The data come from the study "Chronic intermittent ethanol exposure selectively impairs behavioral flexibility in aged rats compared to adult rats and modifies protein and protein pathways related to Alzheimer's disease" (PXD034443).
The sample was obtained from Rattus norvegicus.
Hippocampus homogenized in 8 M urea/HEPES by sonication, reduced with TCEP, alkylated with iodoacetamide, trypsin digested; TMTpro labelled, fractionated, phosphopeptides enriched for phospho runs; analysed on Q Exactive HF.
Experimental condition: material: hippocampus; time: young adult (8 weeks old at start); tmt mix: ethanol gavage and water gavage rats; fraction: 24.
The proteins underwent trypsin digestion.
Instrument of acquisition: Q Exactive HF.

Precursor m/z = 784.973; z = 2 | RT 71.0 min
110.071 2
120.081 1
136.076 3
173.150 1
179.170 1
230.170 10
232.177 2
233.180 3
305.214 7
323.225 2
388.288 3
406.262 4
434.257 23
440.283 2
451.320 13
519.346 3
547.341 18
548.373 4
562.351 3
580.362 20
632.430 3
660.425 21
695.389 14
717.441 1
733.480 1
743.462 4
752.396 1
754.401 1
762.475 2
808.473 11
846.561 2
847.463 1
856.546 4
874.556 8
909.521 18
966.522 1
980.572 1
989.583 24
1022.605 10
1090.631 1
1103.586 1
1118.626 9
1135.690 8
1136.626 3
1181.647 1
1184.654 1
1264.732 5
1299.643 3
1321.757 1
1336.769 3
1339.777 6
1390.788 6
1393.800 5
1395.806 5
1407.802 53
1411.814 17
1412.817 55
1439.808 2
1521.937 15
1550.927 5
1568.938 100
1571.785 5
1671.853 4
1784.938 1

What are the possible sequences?
1) [+304.2071]-ELLTLDEK[+304.2071] (0.99)

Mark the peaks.
451.32  y1
580.36  y2
695.39  y3
808.47  y4
909.52  y5
1022.61  y6
1135.69  y7
434.26  b1
547.34  b2
660.43  b3
874.56  b5
989.58  b6
1118.63  b7
562.35  y2-H2O
743.46  b4-H2O
856.55  b5-H2O
406.26  a1
519.35  a2
632.43  a3
846.56  a5
1090.63  a7
1568.94  p
305.21  whole tag